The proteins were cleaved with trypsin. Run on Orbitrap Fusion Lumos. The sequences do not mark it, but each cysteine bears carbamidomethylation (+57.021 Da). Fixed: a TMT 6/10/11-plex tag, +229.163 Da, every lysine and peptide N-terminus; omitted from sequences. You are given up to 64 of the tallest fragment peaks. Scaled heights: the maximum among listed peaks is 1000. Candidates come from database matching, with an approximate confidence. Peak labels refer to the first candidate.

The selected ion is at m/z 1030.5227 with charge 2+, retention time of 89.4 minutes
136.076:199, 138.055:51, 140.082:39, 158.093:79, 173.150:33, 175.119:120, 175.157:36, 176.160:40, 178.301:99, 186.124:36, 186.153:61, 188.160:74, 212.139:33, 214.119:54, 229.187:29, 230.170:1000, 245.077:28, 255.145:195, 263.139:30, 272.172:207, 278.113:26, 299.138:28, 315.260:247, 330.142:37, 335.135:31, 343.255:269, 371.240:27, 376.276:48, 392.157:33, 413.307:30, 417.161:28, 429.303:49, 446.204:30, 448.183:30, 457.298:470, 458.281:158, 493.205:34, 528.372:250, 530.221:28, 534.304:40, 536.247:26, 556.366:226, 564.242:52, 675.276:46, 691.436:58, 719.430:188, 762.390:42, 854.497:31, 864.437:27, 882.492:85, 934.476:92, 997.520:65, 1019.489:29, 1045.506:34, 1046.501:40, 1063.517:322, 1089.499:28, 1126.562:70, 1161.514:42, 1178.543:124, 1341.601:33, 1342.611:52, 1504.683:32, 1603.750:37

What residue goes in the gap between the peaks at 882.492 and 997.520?
That is a gap of 115.028, so it matches asparagine (N) with deamidation (residue mass 115.027).

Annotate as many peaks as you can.
175.119 y1, 272.172 y2, 371.240 y3, 534.304 y4, 762.390 y7, 934.476 y9, 1063.517 y10, 1178.543 y11, 1341.601 y12, 1504.683 y13, 1603.750 y14, 343.255 b1, 457.298 b2, 556.366 b3, 719.430 b4, 882.492 b5, 997.520 b6, 1126.562 b7, 158.093 y1-NH3, 255.145 y2-NH3, 1045.506 y10-H2O, 1161.514 y11-NH3, 315.260 a1, 429.303 a2, 528.372 a3, 691.436 a4, 854.497 a5, 186.124 int. NV-CO, 214.119 int. NV, 245.077 int. N(+0.98)E, 263.139 int. VY, 278.113 int. NY, 330.142 int. TGGN, 335.135 int. GNY, 392.157 int. GGNY, 417.161 int. N(+0.98)EAT, 136.076 imm Y, 230.170 intact tag, 1046.501 y10-H2O isotope, 1342.611 y12 isotope

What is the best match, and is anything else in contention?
{"INVYYN(+0.98)EATGGNYVPR": "99%"}